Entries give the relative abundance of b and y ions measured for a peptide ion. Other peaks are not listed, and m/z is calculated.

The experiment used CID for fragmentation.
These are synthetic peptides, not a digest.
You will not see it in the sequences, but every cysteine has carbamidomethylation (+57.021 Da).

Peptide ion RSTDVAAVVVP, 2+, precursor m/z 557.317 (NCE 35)
215.1390	5	y2
244.1404	1	b2
280.1454	1	b5(2+)
314.2074	1	y3
315.6639	1	b6(2+)
345.1881	1	b3
351.1825	1	b7(2+)
413.2758	1	y4
450.2509	100	b9(2+)
460.2150	1	b4
484.3130	1	y5
555.3501	1	y6
559.2834	1	b5
630.3206	1	b6
654.4185	1	y7
701.3577	3	b7
769.4454	1	y8
800.4261	11	b8
870.4931	1	y9
899.4945	34	b9
957.5251	1	y10
998.5629	40	b10

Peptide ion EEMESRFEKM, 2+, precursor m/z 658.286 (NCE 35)
259.0925	21	b2
278.1533	35	y2
381.6580	2	b6(2+)
390.1329	8	b3
399.2024	11	y6(2+)
407.1959	7	y3
455.1922	13	b7(2+)
463.7237	11	y7(2+)
519.1755	8	b4
529.2439	100	y8(2+)
554.2643	13	y4
583.7610	73	b9(2+)
593.7652	79	y9(2+)
710.3654	11	y5
762.3087	20	b6
797.3975	61	y6
909.3771	35	b7
926.4400	36	y7
1038.4197	97	b8
1057.4805	34	y8
1166.5146	14	b9
1186.5231	1	y9

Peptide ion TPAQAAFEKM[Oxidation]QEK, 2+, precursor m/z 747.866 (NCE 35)
270.1448	9	b3
276.1554	6	y2
398.2034	21	b4
404.2140	7	y3
469.2405	22	b5
478.2313	1	y7(2+)
513.7499	3	y8(2+)
540.2776	17	b6
546.2631	1	b10(2+)
549.2684	5	y9(2+)
551.2494	36	y4
610.2924	6	b11(2+)
613.2977	41	y10(2+)
648.8163	100	y11(2+)
674.8137	21	b12(2+)
679.3444	59	y5
687.3461	17	b7
697.3427	73	y12(2+)
808.3869	39	y6
816.3887	37	b8
944.4836	21	b9
955.4553	80	y7
1026.4924	85	y8
1091.5190	8	b10
1097.5295	71	y9
1219.5776	12	b11
1225.5881	17	y10
1296.6252	16	y11
1348.6201	18	b12
1393.6780	1	y12

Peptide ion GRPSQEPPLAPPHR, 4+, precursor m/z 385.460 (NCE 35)
137.0817	1	y3(3+)
156.0949	1	b3(2+)
169.4326	1	y4(3+)
175.1190	1	y1
193.1117	1	y5(3+)
205.1190	1	y3(2+)
214.1299	3	b2
230.8064	1	y6(3+)
253.6453	10	y4(2+)
263.6403	11	b5(2+)
289.1639	1	y5(2+)
295.5082	100	y8(3+)
311.1826	1	b3
312.1779	1	y2
328.1616	53	b6(2+)
338.5224	4	y9(3+)
345.7059	3	y6(2+)
376.6879	39	b7(2+)
381.2086	1	y10(3+)
394.2323	28	y7(2+)
398.2146	2	b4
409.2306	4	y3
410.2193	1	y11(3+)
425.2143	1	b8(2+)
442.5702	83	y12(3+)
442.7587	83	y8(2+)
481.7563	1	b9(2+)
494.6039	1	y13(3+)
506.2834	6	y4
507.2800	39	y9(2+)
517.2749	7	b10(2+)
526.2732	7	b5
565.8013	1	b11(2+)
571.3093	2	y10(2+)
577.3205	3	y5
614.3276	1	b12(2+)
655.3158	19	b6
663.3517	1	y12(2+)
690.4045	1	y6
752.3686	1	b7
787.4573	1	y7
849.4213	1	b8

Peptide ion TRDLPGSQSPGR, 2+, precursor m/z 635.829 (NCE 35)
232.1404	2	y2
258.1561	12	b2
329.1932	17	y3
364.1903	1	b7(2+)
373.1830	67	b3
393.1987	4	y8(2+)
416.2252	8	y4
449.7407	3	y9(2+)
471.7356	1	b9(2+)
486.2671	26	b4
520.2620	1	b10(2+)
544.2838	4	y5
548.7727	1	b11(2+)
583.3198	2	b5
585.3047	12	y11(2+)
631.3158	2	y6
640.3413	1	b6
688.3373	13	y7
727.3734	4	b7
785.3900	100	y8
855.4319	15	b8
898.4741	99	y9
942.4639	37	b9
1013.5010	47	y10
1039.5167	1	b10
1096.5382	14	b11

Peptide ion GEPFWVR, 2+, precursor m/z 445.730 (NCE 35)
175.1190	1	y1
187.0713	5	b2
274.1874	1	y2
284.1241	1	b3
304.1712	1	y4(2+)
352.6976	100	y5(2+)
431.1925	1	b4
460.2667	1	y3
607.3351	1	y4
617.2719	1	b5
704.3879	17	y5
716.3402	1	b6

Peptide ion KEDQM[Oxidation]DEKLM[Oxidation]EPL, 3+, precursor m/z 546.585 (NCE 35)
187.0895	2	b3(2+)
229.1547	23	y2
251.1188	1	b4(2+)
258.1448	1	b2
324.6365	2	b5(2+)
358.1973	3	y3
373.1718	2	b3
373.7095	2	y6(2+)
382.1500	1	b6(2+)
438.2308	1	y7(2+)
446.6713	4	b7(2+)
495.7443	1	y8(2+)
501.2303	2	b4
505.2327	2	y4
510.7188	1	b8(2+)
567.2608	1	b9(2+)
569.2620	1	y9(2+)
618.3167	1	y5
633.2913	2	y10(2+)
640.7785	21	b10(2+)
648.2657	1	b5
690.8047	1	y11(2+)
705.2998	100	b11(2+)
746.4117	3	y6
753.8262	18	b12(2+)
755.3260	3	y12(2+)
763.2927	3	b6
875.4543	1	y7
892.3353	3	b7
990.4812	1	y8
1020.4302	1	b8
1133.5143	1	b9
1265.5752	1	y10
1380.6022	1	y11

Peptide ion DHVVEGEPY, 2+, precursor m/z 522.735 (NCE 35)
182.0812	1	y1
226.1186	1	b4(2+)
253.0931	1	b2
279.1339	80	y2
352.1616	1	b3
383.6719	1	b7(2+)
408.1765	1	y3
432.1983	7	b8(2+)
451.2299	5	b4
465.1980	3	y4
465.2218	3	y8(2+)
580.2725	5	b5
594.2406	4	y5
637.2940	1	b6
693.3090	1	y6
766.3366	100	b7
792.3774	1	y7
863.3893	1	b8

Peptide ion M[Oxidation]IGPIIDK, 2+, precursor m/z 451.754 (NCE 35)
147.1128	4	y1
261.1267	19	b2
262.1397	10	y2
293.1840	1	y5(2+)
318.1482	7	b3
321.6947	1	y6(2+)
375.2238	9	y3
378.2367	1	y7(2+)
415.2010	4	b4
488.3079	4	y4
528.2850	5	b5
585.3607	16	y5
641.3691	9	b6
642.3821	100	y6
755.4662	6	y7
756.3961	7	b7

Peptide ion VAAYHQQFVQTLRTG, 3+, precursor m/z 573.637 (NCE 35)
171.1128	4	b2
177.0870	3	y2
223.6397	1	y4(2+)
242.1499	3	b3
274.1635	2	y5(2+)
333.1881	14	y3
335.6690	1	b6(2+)
338.1928	11	y6(2+)
387.7271	8	y7(2+)
399.6983	6	b7(2+)
405.2133	2	b4
446.2722	31	y4
461.2613	8	y8(2+)
473.2325	53	b8(2+)
522.7667	71	b9(2+)
525.2905	2	y9(2+)
542.2722	14	b5
547.3198	62	y5
586.7960	15	b10(2+)
589.3198	4	y10(2+)
637.3198	25	b11(2+)
670.3307	3	b6
675.3784	100	y6
693.8619	2	b12(2+)
739.3810	16	y12(2+)
771.9124	37	b13(2+)
774.4468	81	y7
774.8995	81	y13(2+)
798.3893	10	b7
810.4181	30	y14(2+)
822.4363	2	b14(2+)
921.5153	3	y8
945.4577	31	b8
1044.5261	12	b9
1049.5739	1	y9
1172.5847	2	b10
1177.6324	1	y10

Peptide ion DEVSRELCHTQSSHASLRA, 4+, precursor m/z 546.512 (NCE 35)
180.1237	1	y3(2+)
218.7943	1	y6(3+)
245.0768	17	b2
246.1561	3	y2
247.8049	1	y7(3+)
259.1583	2	y5(2+)
276.8156	1	y8(3+)
294.1428	2	b5(2+)
319.5018	2	y9(3+)
327.6877	9	y6(2+)
344.1452	4	b3
353.1844	1	y10(3+)
359.2401	4	y3
371.2037	3	y7(2+)
376.1697	1	b9(3+)
398.8707	6	y11(3+)
415.2061	3	b7(2+)
431.1772	5	b4
446.2722	33	y4
452.2142	7	y12(3+)
489.9089	21	y13(3+)
495.2215	15	b8(2+)
510.5598	30	b13(3+)
517.3093	93	y5
529.2729	60	y10(2+)
532.9231	20	y14(3+)
556.2461	10	b14(3+)
563.7509	7	b9(2+)
579.9252	12	b15(3+)
584.9568	8	y15(3+)
587.2784	5	b5
597.8024	22	y11(2+)
613.9675	60	y16(3+)
614.2748	60	b10(2+)
646.6305	5	b17(3+)
646.9903	100	y17(3+)
654.3682	18	y6
677.8177	12	y12(2+)
690.0045	9	y18(3+)
698.6642	16	b18(3+)
716.3210	13	b6
721.8201	4	b12(2+)
734.3597	4	y13(2+)
741.4002	5	y7
765.3361	12	b13(2+)
798.8810	4	y14(2+)
828.4323	5	y8
829.4050	10	b7
833.8655	2	b14(2+)
869.3841	1	b15(2+)
920.4476	1	y16(2+)
956.4908	1	y9
969.4421	1	b17(2+)
969.9818	1	y17(2+)
989.4357	4	b8
1057.5385	2	y10
1126.4946	1	b9

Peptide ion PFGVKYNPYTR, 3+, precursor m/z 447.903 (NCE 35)
175.1190	1	y1
220.1186	1	y3(2+)
245.1284	6	b2
265.1603	1	b5(2+)
268.6450	6	y4(2+)
276.1666	2	y2
302.1499	1	b3
325.6665	1	y5(2+)
346.6920	1	b6(2+)
401.2183	3	b4
403.7134	2	b7(2+)
407.1981	1	y6(2+)
439.2299	4	y3
452.2398	1	b8(2+)
520.7798	3	y8(2+)
529.3133	1	b5
533.7715	1	b9(2+)
536.2827	18	y4
549.2905	100	y9(2+)
584.2953	1	b10(2+)
650.3256	4	y5
692.3766	2	b6
806.4196	2	b7
813.3890	6	y6
941.4839	1	y7
1040.5524	1	y8
1066.5356	1	b9
1097.5739	1	y9

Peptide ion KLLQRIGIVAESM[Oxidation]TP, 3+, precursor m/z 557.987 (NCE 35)
178.1388	1	b3(2+)
217.1183	2	y2
242.1681	1	b4(2+)
242.1863	1	b2
320.2187	1	b5(2+)
355.2704	1	b3
364.1537	1	y3
376.7607	1	b6(2+)
405.2714	1	b7(2+)
451.1857	1	y4
461.8135	3	b8(2+)
483.3289	1	b4
511.3477	4	b9(2+)
546.8662	22	b10(2+)
580.2283	1	y5
611.3875	9	b11(2+)
639.4301	1	b5
654.9036	4	b12(2+)
715.8872	1	y13(2+)
728.4213	10	b13(2+)
750.3339	1	y7
752.5141	1	b6
772.4293	1	y14(2+)
778.9451	100	b14(2+)
809.5356	1	b7
922.6196	1	b8
1221.7678	1	b11